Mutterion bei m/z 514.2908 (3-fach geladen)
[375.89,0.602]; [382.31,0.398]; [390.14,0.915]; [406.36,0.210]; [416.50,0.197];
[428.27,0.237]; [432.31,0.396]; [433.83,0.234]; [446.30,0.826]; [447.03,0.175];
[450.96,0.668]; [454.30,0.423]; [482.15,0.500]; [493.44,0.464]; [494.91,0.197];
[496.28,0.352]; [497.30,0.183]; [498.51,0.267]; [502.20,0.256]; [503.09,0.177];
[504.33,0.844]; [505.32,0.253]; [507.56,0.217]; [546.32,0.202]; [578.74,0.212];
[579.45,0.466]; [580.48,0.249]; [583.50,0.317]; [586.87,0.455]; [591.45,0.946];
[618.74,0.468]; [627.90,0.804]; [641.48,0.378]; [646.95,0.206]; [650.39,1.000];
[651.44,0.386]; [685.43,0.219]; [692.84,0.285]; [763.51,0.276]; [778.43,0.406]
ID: LERLEHLAEKFR
Confidence in the match: high
Next best: none
Mods: none
Elemental formula: C69H113N21O19
Calculated monoisotopic mass: 1539.8522 Da
Explained intensity: 38%
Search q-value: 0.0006
Labelled peaks: y4 579.45 | y5 650.39 | y6 763.51 | y6++ 382.31 | y7++ 450.96 | y10+++ 433.83 | b5 641.48 | b6 778.43 | b7++ 446.30 | b8++ 482.15 | b9++ 546.32 | y3-H2O 432.31 | y5 isotope 651.44

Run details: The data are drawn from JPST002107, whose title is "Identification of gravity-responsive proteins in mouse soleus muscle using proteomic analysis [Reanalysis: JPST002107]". The sample derives from Mus musculus. Proteins were digested with trypsin. Precursors were fragmented using CID; instrument: LTQ Orbitrap Elite. Fragments were measured at unit resolution, so match them within 0.5 m/z.